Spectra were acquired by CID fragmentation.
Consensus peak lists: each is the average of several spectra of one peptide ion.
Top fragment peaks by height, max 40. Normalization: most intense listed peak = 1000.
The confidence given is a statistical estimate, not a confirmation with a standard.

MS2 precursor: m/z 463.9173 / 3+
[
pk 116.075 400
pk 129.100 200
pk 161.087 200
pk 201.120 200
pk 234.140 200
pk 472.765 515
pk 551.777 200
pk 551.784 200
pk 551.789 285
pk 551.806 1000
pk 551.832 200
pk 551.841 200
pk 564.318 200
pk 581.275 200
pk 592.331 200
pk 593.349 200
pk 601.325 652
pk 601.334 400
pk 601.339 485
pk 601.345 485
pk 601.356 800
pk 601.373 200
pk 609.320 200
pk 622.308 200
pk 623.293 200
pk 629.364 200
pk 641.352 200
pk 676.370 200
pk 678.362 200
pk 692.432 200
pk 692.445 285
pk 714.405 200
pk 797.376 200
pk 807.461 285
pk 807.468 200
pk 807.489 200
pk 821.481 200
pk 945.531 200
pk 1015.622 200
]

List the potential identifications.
{"STVSAHDVVIFSK": "99%"}

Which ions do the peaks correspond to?
ion	m/z
y1-H2O	129.100
a2	161.087
y2	234.140
y8++	472.765
y10++	551.806
y11-H2O++	592.331
y5	593.349
y11++	601.334
b12++	622.308
y6	692.432
b8	797.376
y7	807.461

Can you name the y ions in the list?
y2, y5, y6, y7, y8, y10 and y11.

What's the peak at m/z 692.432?
mz=692.432; ion=y6; description=the last 6 residues (VVIFSK), charge 1+